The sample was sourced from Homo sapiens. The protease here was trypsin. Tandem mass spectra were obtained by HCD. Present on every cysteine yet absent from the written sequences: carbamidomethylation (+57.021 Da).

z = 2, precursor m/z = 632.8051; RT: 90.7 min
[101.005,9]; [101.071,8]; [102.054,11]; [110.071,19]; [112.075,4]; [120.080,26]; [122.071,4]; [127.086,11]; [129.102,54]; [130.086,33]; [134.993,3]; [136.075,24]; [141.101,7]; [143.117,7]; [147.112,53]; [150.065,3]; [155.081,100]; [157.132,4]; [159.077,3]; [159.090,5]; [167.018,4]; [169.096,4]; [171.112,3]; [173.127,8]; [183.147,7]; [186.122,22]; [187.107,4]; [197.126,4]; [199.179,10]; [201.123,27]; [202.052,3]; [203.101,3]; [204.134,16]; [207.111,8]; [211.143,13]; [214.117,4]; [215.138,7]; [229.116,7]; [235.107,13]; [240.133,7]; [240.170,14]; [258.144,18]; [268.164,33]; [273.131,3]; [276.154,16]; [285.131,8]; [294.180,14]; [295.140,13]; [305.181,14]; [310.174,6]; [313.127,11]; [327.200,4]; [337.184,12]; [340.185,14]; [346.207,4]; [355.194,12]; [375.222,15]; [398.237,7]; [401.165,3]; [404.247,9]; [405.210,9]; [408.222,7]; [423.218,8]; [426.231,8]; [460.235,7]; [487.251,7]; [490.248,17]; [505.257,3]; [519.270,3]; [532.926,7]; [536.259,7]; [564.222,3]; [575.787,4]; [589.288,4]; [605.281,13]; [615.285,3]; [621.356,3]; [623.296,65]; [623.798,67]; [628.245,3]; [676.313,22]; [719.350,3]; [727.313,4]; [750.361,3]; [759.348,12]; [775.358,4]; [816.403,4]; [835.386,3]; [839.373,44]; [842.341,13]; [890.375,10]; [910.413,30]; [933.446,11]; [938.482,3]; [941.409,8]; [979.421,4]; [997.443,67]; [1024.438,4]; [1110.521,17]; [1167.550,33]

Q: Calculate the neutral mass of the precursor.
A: Take the m/z, subtract 1.00728, multiply what remains by 2, and you get 1263.596 Da.

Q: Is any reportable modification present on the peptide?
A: No modification to report.

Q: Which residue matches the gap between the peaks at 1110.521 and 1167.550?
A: The step is 57.029; glycine (G) has residue mass 57.021 and matches it.

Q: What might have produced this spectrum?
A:
1. PGLSAYADDVEK: 99%

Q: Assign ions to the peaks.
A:
* 102.054 = imm(E)
* 127.086 = a2
* 129.102 = y1-H2O
* 130.086 = y1-NH3
* 136.075 = imm(Y)
* 143.117 = int GL-CO
* 147.112 = y1
* 155.081 = b2
* 159.077 = int SA
* 171.112 = int GL
* 173.127 = int LS-CO
* 201.123 = int LS
* 207.111 = int AY-CO
* 229.116 = int VE
* 235.107 = int AY
* 240.170 = a3
* 258.144 = y2-H2O
* 268.164 = b3
* 276.154 = y2
* 327.200 = a4
* 337.184 = b4-H2O
* 355.194 = b4
* 375.222 = y3
* 398.237 = a5
* 401.165 = int ADDV
* 408.222 = b5-H2O
* 426.231 = b5
* 490.248 = y4
* 589.288 = b6
* 605.281 = y5
* 623.798 = precursor-H2O++
* 676.313 = y6
* 775.358 = b8
* 839.373 = y7
* 890.375 = b9
* 910.413 = y8
* 997.443 = y9
* 1110.521 = y10
* 1167.550 = y11

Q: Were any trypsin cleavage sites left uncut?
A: No missed sites.

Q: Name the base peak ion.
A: m/z 155.081 represents b2, namely the first 2 residues (PG), charge 1+.

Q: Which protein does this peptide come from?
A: Ectonucleoside triphosphate diphosphohydrolase 6 (ENTPD6, O75354), residues 140 to 151.

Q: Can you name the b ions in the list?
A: b2, b3, b4, b5, b6, b8 and b9.